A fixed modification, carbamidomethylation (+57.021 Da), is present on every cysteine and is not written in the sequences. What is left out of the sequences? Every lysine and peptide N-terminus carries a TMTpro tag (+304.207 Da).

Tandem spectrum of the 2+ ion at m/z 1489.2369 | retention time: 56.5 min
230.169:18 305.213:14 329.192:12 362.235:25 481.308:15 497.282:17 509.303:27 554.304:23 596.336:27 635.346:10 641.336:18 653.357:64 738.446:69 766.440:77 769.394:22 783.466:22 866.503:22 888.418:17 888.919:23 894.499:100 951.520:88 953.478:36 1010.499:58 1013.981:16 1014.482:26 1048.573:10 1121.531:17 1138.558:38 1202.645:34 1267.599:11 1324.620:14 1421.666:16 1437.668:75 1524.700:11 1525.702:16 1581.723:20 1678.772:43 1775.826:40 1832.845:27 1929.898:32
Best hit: GFSGLQGPPGPPGSP[+15.9949]GEQGPSGASGPAGPR
Confidence: 0.75
Other possibilities: something unlisted (prob. 0.25)
Neutral mass: 2976.459 Da
Labelled peaks: 329.192 = y3, 497.282 = y5, 554.304 = y6, 641.336 = y7, 769.394 = y9, 953.478 = y11, 1010.499 = y12, 1138.558 = y13, 1267.599 = y14, 1324.620 = y15, 1437.668 = y16, 1524.700 = y17, 1581.723 = y18, 1678.772 = y19, 1775.826 = y20, 888.418 = y20 2+, 1832.845 = y21, 1929.898 = y22, 1013.981 = y23 2+, 362.235 = b1, 509.303 = b2, 596.336 = b3, 653.357 = b4, 766.440 = b5, 894.499 = b6, 951.520 = b7, 1048.573 = b8, 1202.645 = b10, 1121.531 = y13-NH3, 635.346 = b4-H2O, 481.308 = a2, 738.446 = a5, 866.503 = a6, 305.213 = cleaved tag, 888.919 = y20 2+ iso1, 1014.482 = y23 2+ iso1, 1525.702 = y17 iso1

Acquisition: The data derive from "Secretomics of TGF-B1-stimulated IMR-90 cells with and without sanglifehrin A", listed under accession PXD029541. Sampled organism(s): Homo sapiens. The study asks whether the natural product sanglifehrin A, which targets the collagen chaperone cyclophilin B, reduces collagen secretion by activated myofibroblasts. The secreted proteins of TGF-beta1-stimulated IMR-90 lung fibroblasts, with and without sanglifehrin A, were profiled by TMT-labelled quantitative proteomics. Each run holds a fraction of one multiplexed pool. Recorded for this sample: strain: IMR-90; material: lung fibroblast culture supernatant (secretome); method: TMT multiplexed, Orbitrap Fusion Lumos; extract: tryptic peptides. Peptides were generated by digestion with trypsin.